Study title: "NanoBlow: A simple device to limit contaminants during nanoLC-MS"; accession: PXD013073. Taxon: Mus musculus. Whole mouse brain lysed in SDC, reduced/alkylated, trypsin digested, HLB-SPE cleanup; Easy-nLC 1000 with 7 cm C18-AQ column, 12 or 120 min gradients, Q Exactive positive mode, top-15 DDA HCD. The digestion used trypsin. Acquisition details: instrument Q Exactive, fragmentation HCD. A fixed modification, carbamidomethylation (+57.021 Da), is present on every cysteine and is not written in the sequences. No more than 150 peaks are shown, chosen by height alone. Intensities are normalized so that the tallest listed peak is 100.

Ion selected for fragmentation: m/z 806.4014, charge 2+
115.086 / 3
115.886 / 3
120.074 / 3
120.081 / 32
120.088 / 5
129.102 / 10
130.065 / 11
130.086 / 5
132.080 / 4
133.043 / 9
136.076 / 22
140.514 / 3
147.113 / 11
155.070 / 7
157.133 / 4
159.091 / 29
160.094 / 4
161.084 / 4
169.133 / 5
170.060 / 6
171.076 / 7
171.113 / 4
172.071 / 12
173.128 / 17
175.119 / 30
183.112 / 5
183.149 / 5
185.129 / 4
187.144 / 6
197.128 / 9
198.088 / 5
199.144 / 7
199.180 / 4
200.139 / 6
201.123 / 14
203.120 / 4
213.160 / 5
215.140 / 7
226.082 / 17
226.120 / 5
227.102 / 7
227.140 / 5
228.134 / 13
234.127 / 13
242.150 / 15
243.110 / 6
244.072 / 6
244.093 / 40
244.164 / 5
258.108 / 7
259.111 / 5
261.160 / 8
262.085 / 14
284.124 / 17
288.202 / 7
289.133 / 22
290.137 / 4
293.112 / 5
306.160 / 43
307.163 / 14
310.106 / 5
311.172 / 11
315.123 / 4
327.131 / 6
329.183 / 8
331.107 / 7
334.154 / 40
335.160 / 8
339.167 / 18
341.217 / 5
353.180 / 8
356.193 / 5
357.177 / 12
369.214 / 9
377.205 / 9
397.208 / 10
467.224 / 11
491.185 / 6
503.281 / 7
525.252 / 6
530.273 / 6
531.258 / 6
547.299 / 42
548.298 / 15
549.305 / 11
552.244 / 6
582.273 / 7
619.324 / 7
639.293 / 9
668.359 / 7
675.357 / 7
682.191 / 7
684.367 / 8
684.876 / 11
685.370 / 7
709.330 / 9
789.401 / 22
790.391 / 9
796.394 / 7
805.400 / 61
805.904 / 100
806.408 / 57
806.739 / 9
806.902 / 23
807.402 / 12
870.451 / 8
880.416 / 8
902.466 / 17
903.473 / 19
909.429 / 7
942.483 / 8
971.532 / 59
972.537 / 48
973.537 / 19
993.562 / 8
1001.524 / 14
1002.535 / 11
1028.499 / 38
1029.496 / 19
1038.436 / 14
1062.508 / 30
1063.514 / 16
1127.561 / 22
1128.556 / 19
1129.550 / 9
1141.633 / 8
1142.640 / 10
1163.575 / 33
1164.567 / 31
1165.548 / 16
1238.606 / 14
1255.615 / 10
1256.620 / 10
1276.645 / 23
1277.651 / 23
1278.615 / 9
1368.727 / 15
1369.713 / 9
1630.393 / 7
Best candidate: ENIQVFDFELTEK, probability 0.99
Mods: none; Elemental formula: C73H110N16O25; Precursor mass error: +3.4 ppm; Share of listed intensity explained: 18%
Assignments: y1+ (147.113) | y3+ (377.205) | y5+ (619.324) | y8+ (1028.499) | y9+ (1127.561) | y10+ (1255.615) | y11+ (1368.727) | b2+ (244.093) | b3+ (357.177) | y1-H2O+ (129.102) | y1-NH3+ (130.086) | y10-NH3+ (1238.606) | b2-H2O+ (226.082) | b3-H2O+ (339.167) | b4-H2O+ (467.224) | a3+ (329.183) | int(IQV) (341.217) | int(NIQ) (356.193) | immonium F (120.081) | y8+ isotope (1029.496) | y9+ isotope (1128.556) | y9+ 2nd isotope (1129.550) | y10+ isotope (1256.620)